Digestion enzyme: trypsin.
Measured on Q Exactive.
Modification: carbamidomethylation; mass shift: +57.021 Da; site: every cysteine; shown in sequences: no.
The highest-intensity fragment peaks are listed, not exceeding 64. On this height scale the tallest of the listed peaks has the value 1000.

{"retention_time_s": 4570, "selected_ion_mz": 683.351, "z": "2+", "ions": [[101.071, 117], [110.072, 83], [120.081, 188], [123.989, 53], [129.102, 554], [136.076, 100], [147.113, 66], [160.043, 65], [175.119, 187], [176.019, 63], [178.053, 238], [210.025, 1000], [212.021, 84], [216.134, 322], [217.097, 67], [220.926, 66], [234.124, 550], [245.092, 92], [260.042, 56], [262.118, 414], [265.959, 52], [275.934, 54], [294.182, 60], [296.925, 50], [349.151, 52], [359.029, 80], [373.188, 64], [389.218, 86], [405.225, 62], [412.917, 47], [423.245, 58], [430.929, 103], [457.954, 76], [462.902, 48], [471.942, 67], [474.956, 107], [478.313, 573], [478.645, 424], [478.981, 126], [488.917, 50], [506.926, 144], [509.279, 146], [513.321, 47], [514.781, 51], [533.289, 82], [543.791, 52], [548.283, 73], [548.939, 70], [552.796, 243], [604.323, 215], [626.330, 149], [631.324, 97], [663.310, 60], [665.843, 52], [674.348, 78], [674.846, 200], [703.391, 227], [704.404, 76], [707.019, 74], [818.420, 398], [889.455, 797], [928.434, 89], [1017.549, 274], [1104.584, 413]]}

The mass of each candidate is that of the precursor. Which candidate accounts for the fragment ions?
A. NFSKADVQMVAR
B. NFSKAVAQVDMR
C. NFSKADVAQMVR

NFSKADVAQMVR, candidate C.

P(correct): 0.99
Fragment assignments: 101.071 [immonium Q], 120.081 [immonium F], 175.119 [y1+], 216.134 [internal-SK], 234.124 [a2+], 245.092 [b2-NH3+], 262.118 [b2+], 349.151 [b3+], 405.225 [y3+], 509.279 [y9++], 533.289 [y4+], 543.791 [y10-H2O++], 548.283 [b5+], 552.796 [y10++], 604.323 [y5+], 626.330 [y11++], 663.310 [b6+], 674.348 [parent-H2O++], 703.391 [y6+], 818.420 [y7+], 889.455 [y8+], 1017.549 [y9+], 1104.584 [y10+]